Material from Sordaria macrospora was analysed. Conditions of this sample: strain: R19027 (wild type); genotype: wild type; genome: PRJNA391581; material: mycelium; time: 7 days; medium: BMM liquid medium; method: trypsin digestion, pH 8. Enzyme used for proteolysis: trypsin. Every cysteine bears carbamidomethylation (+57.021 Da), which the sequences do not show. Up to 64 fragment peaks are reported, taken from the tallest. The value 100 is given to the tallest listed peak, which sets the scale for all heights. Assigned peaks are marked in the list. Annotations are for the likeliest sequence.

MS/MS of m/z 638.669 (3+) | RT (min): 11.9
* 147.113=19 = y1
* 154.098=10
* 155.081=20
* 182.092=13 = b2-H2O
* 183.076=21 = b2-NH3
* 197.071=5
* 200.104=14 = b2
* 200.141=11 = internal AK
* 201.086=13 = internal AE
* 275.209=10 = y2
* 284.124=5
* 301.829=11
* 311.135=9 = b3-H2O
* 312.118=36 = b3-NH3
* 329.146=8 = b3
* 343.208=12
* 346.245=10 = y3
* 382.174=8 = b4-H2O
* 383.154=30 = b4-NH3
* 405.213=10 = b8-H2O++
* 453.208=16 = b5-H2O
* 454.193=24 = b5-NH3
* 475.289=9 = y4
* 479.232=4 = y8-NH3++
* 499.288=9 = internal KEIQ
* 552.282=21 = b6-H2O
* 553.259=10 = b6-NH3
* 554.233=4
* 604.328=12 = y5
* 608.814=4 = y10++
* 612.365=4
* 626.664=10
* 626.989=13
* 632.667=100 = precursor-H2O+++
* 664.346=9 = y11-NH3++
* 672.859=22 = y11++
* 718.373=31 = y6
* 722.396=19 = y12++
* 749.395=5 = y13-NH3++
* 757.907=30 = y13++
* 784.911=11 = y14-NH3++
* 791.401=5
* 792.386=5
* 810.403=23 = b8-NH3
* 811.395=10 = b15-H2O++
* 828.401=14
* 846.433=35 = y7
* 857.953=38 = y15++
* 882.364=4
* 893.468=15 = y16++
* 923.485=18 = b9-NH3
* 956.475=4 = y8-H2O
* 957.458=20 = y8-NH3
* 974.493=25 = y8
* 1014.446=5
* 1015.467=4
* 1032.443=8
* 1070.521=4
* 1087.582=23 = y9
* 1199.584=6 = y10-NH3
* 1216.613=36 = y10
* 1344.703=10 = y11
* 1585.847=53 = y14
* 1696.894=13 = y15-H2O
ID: QAEAAVKEIQQNEEAKK
Estimated probability: 99%
PTMs: none
Formula: C80H136N24O30
Calculated mass: 1912.9854 Da
Intensity explained: 86%
Source protein: Maintenance of telomere capping protein 1 (SMACR_00555, A0A8S9A306)
Location: 227-243
Protein's organism: Sordaria macrospora
Measured neutral mass: 1912.985 Da